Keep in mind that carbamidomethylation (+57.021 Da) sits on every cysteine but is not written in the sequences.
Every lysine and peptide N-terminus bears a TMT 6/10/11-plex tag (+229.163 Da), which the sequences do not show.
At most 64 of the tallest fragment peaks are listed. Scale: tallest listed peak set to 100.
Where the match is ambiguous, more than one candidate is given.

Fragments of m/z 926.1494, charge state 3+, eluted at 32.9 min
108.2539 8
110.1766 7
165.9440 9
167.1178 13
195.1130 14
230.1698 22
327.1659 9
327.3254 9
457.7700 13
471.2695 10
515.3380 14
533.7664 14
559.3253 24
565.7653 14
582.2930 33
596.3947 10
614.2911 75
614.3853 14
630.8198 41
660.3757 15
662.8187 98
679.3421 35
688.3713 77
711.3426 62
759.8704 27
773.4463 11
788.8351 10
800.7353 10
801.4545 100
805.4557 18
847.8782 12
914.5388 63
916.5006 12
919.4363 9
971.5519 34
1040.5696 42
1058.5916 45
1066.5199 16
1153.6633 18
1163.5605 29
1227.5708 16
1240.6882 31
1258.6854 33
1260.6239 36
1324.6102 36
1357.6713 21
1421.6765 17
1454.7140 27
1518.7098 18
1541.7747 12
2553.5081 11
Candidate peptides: {"SLEEILGSISPPPPPAM[Oxidation]TNEAGAPR": "99%"}
Elemental formula: C118[13C]4H199N30[15N]O40S; Calculated monoisotopic mass: 2775.4316 Da; Explained intensity: 78%; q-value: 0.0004; Protein: Structural maintenance of chromosomes protein (SMC4, Q8AWB9); Organism: Gallus gallus
Ion assignments:
| m/z | ion |
|---|---|
| 167.1178 | internal PP-CO |
| 195.1130 | internal PP |
| 230.1698 | whole tag |
| 471.2695 | y5 |
| 533.7664 | y11-CH4SO++ |
| 559.3253 | b3 |
| 565.7653 | y11++ |
| 582.2930 | y6-H2O |
| 614.2911 | y12++ |
| 630.8198 | y13-CH4SO++ |
| 660.3757 | a4 |
| 662.8187 | y13++ |
| 679.3421 | y14-CH4SO++ |
| 688.3713 | b4 |
| 711.3426 | y14++ |
| 759.8704 | y15++ |
| 801.4545 | b5 |
| 914.5388 | b6 |
| 971.5519 | b7 |
| 1040.5696 | b8-H2O |
| 1058.5916 | b8 |
| 1066.5199 | y11-CH4SO |
| 1153.6633 | b9-H2O |
| 1227.5708 | y12 |
| 1240.6882 | b10-H2O |
| 1260.6239 | y13-CH4SO |
| 1324.6102 | y13 |
| 1421.6765 | y14 |
| 1518.7098 | y15 |
| 1541.7747 | y16-CH4SO |

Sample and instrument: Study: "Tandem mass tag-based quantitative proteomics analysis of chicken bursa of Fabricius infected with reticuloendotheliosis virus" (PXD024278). Sampled organism(s): Gallus gallus. Sample conditions: strain: specific-pathogen-free chicken; material: bursa of Fabricius; fraction: 5. Cleavage enzyme: trypsin. The instrument in this experiment was Q Exactive Plus; ions were fragmented by HCD.